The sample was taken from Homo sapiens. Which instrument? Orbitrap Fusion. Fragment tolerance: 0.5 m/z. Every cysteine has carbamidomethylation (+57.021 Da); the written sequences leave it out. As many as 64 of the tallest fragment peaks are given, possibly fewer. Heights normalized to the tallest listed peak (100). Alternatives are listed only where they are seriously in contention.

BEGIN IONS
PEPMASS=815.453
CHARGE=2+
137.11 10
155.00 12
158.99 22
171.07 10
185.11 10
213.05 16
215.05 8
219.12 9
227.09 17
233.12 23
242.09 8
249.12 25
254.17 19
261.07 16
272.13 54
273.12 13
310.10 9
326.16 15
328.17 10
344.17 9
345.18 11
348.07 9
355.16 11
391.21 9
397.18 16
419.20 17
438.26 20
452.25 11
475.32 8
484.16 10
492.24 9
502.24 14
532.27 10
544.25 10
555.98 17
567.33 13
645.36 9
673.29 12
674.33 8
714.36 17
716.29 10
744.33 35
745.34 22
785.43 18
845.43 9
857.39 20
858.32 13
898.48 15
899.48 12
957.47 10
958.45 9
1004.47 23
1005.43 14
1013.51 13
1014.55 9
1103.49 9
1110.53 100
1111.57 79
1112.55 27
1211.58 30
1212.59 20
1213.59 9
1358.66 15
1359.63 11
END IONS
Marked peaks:
  155.00 y1
  254.17 y2
  438.26 y4
  567.33 y5
  714.36 y6
  785.43 y7
  898.48 y8
  1013.51 y9
  1110.53 y10
  555.98 y10++
  1211.58 y11
  158.99 b2
  272.13 b3
  419.20 b4
  845.43 b8
  137.11 y1-H2O
  502.24 b5-H2O
  391.21 a4
  492.24 a5
  1358.66 y12 or b13-H2O
  1014.55 y9 M+1
  1111.57 y10 M+1
  1212.59 y11 M+1
Peptide call: TGLFTPDLAFEAIVK[Label:13C(6)15N(2)]
Confidence: 99%
Intensity explained: 50% | Bonds covered: 12 of 14 | From protein: Dynamin-2 (DNM2, P50570) | Neutral mass: 1628.891 Da | Residues whose order the peaks leave open: T1-G2, A12-I13